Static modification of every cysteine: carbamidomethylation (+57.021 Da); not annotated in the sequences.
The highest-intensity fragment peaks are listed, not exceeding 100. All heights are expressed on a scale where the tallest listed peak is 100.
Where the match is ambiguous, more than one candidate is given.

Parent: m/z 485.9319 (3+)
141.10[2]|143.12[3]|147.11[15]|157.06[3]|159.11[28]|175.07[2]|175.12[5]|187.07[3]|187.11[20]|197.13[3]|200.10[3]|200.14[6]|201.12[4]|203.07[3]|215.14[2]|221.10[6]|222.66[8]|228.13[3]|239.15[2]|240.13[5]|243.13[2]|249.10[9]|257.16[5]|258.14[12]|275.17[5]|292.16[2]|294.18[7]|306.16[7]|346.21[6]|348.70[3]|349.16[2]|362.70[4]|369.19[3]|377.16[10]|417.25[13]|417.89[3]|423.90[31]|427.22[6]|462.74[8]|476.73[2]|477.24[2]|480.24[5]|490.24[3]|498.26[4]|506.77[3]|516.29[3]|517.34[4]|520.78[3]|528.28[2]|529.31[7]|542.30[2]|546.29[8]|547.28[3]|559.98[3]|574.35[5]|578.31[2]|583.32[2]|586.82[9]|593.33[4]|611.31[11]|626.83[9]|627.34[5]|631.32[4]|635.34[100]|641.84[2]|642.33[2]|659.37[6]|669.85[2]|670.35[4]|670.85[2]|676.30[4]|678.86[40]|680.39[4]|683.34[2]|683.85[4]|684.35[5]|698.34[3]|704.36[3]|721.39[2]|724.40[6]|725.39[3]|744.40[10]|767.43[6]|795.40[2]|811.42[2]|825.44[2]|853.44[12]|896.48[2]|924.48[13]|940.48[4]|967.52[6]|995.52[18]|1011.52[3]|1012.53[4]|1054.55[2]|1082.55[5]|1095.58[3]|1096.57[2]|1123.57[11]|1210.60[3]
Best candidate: VSPDRLELEAAQK
Match confidence: 99%
PTMs: none
Elemental formula: C62H106N18O22
Intensity explained: 52%
Organism: Homo sapiens
Measured neutral mass: 1454.774 Da
Matched peaks: 147.11 [y1+] | 159.11 [a2+] | 187.11 [b2+] | 200.10 [AQ internal] | 215.14 [LE-CO internal] | 243.13 [LE internal] | 257.16 [y2-H2O+] | 258.14 [y2-NH3+] | 275.17 [y2+] | 346.21 [y3+] | 369.19 [PDR internal] | 417.25 [y4+] | 423.90 [y11+++] | 528.28 [y5-H2O+] | 529.31 [y9++] | 546.29 [y5+] | 547.28 [b10-NH3++] | 578.31 [y10-NH3++] | 586.82 [y10++] | 611.31 [PDRLE internal] | 626.83 [y11-NH3++] | 635.34 [y11++] | 659.37 [y6+] | 669.85 [y12-H2O++] | 678.86 [y12++] | 724.40 [PDRLEL internal]

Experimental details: The specimen is from Homo sapiens. Experimental condition: strain: NB4; material: cells; medium: RPMI-1640; method: label-free nanoLC-MS/MS, Q Exactive, Top10 HCD. Fragmentation method: HCD.